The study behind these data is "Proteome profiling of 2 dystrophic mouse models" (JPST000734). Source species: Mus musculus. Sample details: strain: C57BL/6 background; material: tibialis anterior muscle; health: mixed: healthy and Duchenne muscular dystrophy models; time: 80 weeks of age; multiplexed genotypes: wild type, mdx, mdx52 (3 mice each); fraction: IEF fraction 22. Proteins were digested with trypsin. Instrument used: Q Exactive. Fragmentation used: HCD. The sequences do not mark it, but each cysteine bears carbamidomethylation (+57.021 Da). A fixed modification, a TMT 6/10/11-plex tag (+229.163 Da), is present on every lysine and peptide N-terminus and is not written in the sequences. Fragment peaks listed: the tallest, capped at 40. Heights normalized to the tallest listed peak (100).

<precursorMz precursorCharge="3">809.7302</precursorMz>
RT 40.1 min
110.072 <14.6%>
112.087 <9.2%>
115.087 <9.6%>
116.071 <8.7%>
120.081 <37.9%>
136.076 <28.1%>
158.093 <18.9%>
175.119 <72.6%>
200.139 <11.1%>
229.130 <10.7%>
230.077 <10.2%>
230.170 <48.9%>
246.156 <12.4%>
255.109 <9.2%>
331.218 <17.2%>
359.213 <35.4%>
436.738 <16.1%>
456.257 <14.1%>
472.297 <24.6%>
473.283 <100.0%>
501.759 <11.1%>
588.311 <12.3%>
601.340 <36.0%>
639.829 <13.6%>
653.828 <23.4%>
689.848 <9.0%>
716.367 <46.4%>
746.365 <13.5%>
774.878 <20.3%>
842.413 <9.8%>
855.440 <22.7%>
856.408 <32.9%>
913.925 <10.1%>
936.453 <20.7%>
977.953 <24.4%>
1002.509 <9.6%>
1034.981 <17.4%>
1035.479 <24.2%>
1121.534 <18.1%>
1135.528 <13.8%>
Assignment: ELEDRFASEANGYQDNIAR (confidence 0.99)
Mods: only the fixed ones; Molecular formula: C100[13C]4H160N29[15N]O37; Precursor mass error: +0.9 ppm; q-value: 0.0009; Taxon: Mus musculus
Peaks accounted for:
175.12  y(1)
246.16  y(2)
473.28  y(4)
588.31  y(5)
936.45  y(8)
1121.53  y(10)
913.93  y(16)(2+)
359.21  b(1)
472.30  b(2)
601.34  b(3)
716.37  b(4)
436.74  b(5)(2+)
653.83  b(9)(2+)
746.37  b(11)(2+)
774.88  b(12)(2+)
856.41  b(13)(2+)
977.95  b(15)(2+)
1034.98  b(16)(2+)
158.09  y(1)-17
229.13  y(2)-17
456.26  y(4)-17
855.44  b(5)-17
1002.51  b(6)-17
501.76  b(6)-17(2+)
331.22  a(1)
230.08  int. DN
112.09  imm. R-17
120.08  imm. F
136.08  imm. Y
230.17  cleaved tag
1035.48  b(16)(2+)+i